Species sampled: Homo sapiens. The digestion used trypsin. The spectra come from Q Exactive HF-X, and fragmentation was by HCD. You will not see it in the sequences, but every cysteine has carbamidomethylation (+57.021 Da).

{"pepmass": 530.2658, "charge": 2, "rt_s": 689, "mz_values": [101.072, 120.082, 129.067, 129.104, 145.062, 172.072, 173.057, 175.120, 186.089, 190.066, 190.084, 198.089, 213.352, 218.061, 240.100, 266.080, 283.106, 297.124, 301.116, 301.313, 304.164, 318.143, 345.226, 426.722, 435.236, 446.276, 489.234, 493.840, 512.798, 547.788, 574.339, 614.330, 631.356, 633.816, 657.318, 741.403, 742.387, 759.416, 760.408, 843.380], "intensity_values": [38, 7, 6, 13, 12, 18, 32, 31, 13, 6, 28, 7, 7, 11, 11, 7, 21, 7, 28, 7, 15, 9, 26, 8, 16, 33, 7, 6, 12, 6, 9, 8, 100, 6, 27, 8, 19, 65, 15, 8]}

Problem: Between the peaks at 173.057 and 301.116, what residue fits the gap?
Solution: The gap is 128.059, which matches glutamine (Q), residue mass 128.059.

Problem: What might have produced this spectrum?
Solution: DGQQGQTGLR (confidence 99%)

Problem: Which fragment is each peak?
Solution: {"101.072": "immonium Q", "145.062": "a2", "173.057": "b2", "175.120": "y1", "186.089": "internal GQ", "283.106": "b3-H2O", "301.116": "b3", "345.226": "y3", "435.236": "y8-H2O(2+)", "446.276": "y4", "574.339": "y5", "614.330": "y6-NH3", "631.356": "y6", "741.403": "y7-H2O", "742.387": "y7-NH3", "759.416": "y7"}

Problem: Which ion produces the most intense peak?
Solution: The ion at m/z 631.356 is y6, corresponding to the last 6 residues (GQTGLR), charge 1+.

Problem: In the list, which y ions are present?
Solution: y1, y3, y4, y5, y6 and y7.

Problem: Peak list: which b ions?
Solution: b2 and b3.